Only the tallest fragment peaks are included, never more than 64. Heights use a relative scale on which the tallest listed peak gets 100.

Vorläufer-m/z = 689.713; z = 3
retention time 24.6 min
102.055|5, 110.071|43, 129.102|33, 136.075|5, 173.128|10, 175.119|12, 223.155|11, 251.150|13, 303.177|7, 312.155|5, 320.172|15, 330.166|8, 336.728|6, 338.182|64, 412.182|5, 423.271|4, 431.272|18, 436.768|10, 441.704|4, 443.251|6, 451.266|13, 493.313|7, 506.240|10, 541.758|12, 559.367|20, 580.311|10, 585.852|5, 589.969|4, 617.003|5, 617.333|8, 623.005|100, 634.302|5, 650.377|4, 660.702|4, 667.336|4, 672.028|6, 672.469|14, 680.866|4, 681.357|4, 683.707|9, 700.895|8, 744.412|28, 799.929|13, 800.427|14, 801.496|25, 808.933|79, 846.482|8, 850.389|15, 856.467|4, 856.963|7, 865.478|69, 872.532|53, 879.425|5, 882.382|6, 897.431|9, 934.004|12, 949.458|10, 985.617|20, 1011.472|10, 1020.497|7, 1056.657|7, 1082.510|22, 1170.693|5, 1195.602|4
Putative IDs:
1. SLHIESTENALAELKKQR 99%
PTMs: none | Theoretical neutral mass: 2066.1120 Da | Share of listed intensity explained: 85% | Stretches of unproven order: none
Annotation:
mz,ion
175.119,y1
303.177,y2
431.272,y3
559.367,y4
336.728,y5^2
801.496,y6
872.532,y7
436.768,y7^2
985.617,y8
493.313,y8^2
1056.657,y9
1170.693,y10
585.852,y10^2
650.377,y11^2
700.895,y12^2
744.412,y13^2
808.933,y14^2
865.478,y15^2
934.004,y16^2
623.005,y16^3
660.702,y17^3
338.182,b3
451.266,b4
580.311,b5
667.336,b6
897.431,b8
1011.472,b9
506.240,b9^2
1082.510,b10
541.758,b10^2
1195.602,b11
799.929,y14-H2O^2
800.427,y14-NH3^2
856.467,y15-H2O^2
856.963,y15-NH3^2
320.172,b3-H2O
879.425,b8-H2O
173.128,a2
423.271,a4
683.707,p-H2O^3
223.155,int. LH-CO
251.150,int. LH
312.155,int. IES-H2O
330.166,int. IES
102.055,imm. E
110.071,imm. H

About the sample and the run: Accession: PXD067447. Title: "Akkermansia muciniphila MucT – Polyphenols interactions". The sample was obtained from Akkermansia muciniphila ATCC BAA-835. Digested with trypsin. Acquisition: HCD on Orbitrap Exploris 480.